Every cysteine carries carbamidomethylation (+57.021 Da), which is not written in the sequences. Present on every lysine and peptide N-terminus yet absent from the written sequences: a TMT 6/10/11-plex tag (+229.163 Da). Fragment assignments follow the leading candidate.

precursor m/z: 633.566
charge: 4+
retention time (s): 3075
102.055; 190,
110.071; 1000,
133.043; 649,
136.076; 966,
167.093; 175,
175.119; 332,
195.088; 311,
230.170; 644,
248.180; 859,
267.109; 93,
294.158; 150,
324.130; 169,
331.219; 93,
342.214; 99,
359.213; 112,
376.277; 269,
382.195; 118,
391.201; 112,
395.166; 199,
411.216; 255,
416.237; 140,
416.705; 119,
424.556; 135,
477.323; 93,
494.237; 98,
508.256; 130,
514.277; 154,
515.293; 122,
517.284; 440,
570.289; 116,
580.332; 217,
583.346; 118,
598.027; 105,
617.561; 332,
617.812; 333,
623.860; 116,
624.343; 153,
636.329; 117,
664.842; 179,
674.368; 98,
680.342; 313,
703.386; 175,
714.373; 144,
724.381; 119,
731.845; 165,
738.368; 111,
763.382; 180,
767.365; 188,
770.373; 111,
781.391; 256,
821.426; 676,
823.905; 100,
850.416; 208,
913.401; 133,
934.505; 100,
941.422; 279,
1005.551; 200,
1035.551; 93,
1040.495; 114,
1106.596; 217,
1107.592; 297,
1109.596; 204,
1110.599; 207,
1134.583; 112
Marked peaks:
imm(E)	102.055
imm(H)	110.071
imm(C(cam))	133.043
imm(Y)	136.076
y1	175.119
tag ion	230.170
int VGH	294.158
int GHE	324.130
int GHEA	395.166
b2	416.237
b3	517.284
prec-CH4SO^4	617.561
prec-CH4SO^4 13C	617.812
b4	680.342
b11^2	731.845
b5-H2O	763.382
b12^2	767.365
b5	781.391
y7-CH4SO	821.426
b13^2	823.905
y8-CH4SO	934.505
b6	941.422
y9-CH4SO	1005.551
b7	1040.495
y10-CH4SO	1134.583
Peptide candidates:
- GETYTCVVGHEALPHM(ox)VTER, 90%
Chemical formula: C105[13C]4H172N29[15N]O35S2
Theoretical neutral mass: 2530.2147 Da
Explained intensity: 56%
Cleavages seen: 10 of 19
Order not fixed by the main ion series: G1-E2, V8-E11, P14-E19

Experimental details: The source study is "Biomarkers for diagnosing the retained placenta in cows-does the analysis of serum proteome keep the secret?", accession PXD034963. Sample from Bos taurus. The sample: material: serum; time: 12-24 h after calving; mixed groups: retained placenta and physiologic puerperium samples plus pooled internal standard. Peptides were produced with trypsin as the protease. Which instrument? Q Exactive.